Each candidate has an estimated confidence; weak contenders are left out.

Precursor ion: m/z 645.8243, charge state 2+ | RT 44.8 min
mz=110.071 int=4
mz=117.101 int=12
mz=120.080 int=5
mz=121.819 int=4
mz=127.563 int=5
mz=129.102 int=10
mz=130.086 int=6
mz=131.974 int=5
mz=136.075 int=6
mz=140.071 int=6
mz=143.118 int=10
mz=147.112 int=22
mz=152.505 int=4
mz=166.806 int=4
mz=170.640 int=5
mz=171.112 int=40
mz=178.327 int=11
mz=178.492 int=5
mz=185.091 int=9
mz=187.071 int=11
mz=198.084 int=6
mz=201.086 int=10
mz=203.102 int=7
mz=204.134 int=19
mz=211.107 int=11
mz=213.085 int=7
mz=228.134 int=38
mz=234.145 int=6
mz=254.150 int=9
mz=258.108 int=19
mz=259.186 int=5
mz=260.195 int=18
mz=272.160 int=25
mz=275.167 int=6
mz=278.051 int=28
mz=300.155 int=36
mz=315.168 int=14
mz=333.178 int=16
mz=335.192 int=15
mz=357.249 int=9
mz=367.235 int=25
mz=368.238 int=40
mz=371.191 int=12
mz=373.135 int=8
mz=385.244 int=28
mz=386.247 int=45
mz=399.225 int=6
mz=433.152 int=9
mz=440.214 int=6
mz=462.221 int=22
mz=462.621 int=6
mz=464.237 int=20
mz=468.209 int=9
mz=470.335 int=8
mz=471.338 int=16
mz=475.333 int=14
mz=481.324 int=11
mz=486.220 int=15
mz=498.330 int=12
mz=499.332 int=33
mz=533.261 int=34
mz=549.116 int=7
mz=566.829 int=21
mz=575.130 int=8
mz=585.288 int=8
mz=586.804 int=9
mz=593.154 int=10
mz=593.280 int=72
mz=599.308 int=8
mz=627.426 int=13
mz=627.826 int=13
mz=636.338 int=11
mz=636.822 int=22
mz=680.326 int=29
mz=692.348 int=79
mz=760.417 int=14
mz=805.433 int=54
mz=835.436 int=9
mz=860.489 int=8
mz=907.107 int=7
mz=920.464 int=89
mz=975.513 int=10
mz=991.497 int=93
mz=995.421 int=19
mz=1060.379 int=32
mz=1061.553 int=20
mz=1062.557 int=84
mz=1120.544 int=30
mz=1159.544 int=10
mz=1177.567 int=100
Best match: LGEADLVEETSK (confidence 0.50); alternatively LGEADIVEETSK (confidence 0.50)
Observed mass: 1289.634 Da
Ions assigned for the first candidate:
| m/z | ion |
|---|---|
| 129.102 | y1-H2O |
| 130.086 | y1-NH3 |
| 143.118 | a2 |
| 147.112 | y1 |
| 171.112 | b2 |
| 187.071 | internal GE |
| 201.086 | internal EA |
| 234.145 | y2 |
| 258.108 | internal GEA |
| 272.160 | a3 |
| 300.155 | b3 |
| 335.192 | y3 |
| 371.191 | b4 |
| 373.135 | internal GEAD |
| 399.225 | internal ADLV |
| 464.237 | y4 |
| 468.209 | b5-H2O |
| 486.220 | b5 |
| 593.280 | y5 |
| 599.308 | b6 |
| 636.822 | parent-H2O^2+ |
| 692.348 | y6 |
| 805.433 | y7 |
| 920.464 | y8 |
| 991.497 | y9 |
| 1120.544 | y10 |
| 1159.544 | y11-H2O |
| 1177.567 | y11 |

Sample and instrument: Organisms in this study: Yarrowia lipolytica and Rhodotorula toruloides. The sample: strain: IFO0880; material: cells; method: label-free data-dependent acquisition, Orbitrap Fusion Lumos. Cleaved with trypsin. Which fragmentation method? HCD.